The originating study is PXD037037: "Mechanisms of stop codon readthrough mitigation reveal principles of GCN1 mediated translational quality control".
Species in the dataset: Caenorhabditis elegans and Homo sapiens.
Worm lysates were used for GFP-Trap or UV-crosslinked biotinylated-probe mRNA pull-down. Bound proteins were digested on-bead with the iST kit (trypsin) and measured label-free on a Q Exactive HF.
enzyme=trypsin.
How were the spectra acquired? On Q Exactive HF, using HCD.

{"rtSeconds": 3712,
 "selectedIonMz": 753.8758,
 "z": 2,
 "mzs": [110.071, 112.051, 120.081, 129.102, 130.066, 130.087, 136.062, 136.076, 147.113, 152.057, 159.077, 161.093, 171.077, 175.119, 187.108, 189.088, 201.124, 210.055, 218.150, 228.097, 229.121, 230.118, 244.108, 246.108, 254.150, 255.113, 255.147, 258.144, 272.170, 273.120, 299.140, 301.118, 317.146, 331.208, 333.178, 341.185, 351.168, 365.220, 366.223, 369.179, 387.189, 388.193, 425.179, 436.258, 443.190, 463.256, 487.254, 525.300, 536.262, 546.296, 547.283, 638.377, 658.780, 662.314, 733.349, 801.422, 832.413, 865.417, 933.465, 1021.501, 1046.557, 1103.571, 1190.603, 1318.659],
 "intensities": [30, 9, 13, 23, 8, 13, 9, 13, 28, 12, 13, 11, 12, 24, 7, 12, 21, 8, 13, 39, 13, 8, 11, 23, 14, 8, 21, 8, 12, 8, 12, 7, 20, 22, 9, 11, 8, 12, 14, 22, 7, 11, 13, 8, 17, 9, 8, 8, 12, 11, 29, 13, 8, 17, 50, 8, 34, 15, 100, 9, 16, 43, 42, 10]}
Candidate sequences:
- STGASGITVADSEGVR (confidence 99%)
Monoisotopic mass: 1505.7322 Da | Cleavages seen: 12 of 15 | Neutral mass: 1505.737 Da | Specificity: one end was not made by the enzyme | Stretches of unproven order: S1-T2, S12-E13, G14-V15
Identified fragments:
159.077  int(TG)
161.093  a2
171.077  b2-H2O
175.119  y1
189.088  b2
201.124  int(TV)
228.097  b3-H2O
246.108  b3
258.144  int(SGI)
273.120  int(GASG)
317.146  b4
331.208  y3
387.189  int(TVAD)
443.190  b6-H2O
547.283  y5
662.314  y6
733.349  y7
832.413  y8
933.465  y9
1046.557  y10
1103.571  y11
1190.603  y12
1318.659  y14